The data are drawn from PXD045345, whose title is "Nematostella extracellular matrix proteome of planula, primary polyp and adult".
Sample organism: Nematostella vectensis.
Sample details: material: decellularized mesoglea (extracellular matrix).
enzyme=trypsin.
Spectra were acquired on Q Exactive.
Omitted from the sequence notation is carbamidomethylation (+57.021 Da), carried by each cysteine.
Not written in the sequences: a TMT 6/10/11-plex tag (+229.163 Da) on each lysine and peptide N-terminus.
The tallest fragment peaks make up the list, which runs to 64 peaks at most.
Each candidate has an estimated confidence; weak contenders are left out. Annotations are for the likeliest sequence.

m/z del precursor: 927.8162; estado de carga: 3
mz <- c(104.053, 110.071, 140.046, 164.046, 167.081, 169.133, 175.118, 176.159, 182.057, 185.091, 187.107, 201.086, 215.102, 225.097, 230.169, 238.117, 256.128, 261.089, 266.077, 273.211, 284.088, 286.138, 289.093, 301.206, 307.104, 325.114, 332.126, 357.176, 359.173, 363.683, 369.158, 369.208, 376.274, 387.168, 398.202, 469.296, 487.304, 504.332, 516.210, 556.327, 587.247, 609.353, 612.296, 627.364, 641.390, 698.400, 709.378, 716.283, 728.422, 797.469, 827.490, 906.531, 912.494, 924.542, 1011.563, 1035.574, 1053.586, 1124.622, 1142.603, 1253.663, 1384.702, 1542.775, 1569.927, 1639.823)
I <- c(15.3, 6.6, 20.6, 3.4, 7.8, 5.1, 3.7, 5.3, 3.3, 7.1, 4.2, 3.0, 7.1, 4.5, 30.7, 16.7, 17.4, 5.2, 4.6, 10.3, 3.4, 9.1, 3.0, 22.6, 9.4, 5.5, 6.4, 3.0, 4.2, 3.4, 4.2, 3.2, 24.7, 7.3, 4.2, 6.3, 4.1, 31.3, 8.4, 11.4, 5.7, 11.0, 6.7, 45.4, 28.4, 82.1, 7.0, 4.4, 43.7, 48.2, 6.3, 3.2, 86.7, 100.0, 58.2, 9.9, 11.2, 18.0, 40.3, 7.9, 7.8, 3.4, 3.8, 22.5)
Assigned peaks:
* 376.274 = y1
* 504.332 = y2
* 641.390 = y3
* 728.422 = y4
* 827.490 = y5
* 924.542 = y6
* 1053.586 = y7
* 1124.622 = y8
* 1253.663 = y9
* 1384.702 = y10
* 1542.775 = y12
* 1639.823 = y13
* 301.206 = b1
* 469.296 = b3
* 556.327 = b4
* 627.364 = b5
* 698.400 = b6
* 797.469 = b7
* 912.494 = b8
* 1011.563 = b9
* 1142.603 = b10
* 487.304 = y2-NH3
* 906.531 = y6-H2O
* 1035.574 = y7-H2O
* 609.353 = b5-H2O
* 273.211 = a1
* 167.081 = int. PS-H2O
* 185.091 = int. PS
* 187.107 = int. VS
* 201.086 = int. EA
* 215.102 = int. VD
* 225.097 = int. SH
* 238.117 = int. PAS-H2O
* 256.128 = int. PAS
* 261.089 = int. ME
* 286.138 = int. AVD
* 332.126 = int. AME
* 357.176 = int. AAVD
* 387.168 = int. MPSA
* 398.202 = int. PASAA
* 516.210 = int. PSAME
* 587.247 = int. PSAMEA
* 104.053 = M immonium
* 110.071 = H immonium
* 230.169 = tag ion
Likeliest peptide: APASAAVDVMPSAMEAEPVSHQK [secure, 99%]
Mods: only the fixed ones
Theoretical neutral mass: 2780.4243 Da
Precursor mass error: +0.9 ppm
Intensity explained: 90%
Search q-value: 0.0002
Order not shown by the fragments: P2-A3, S12-A13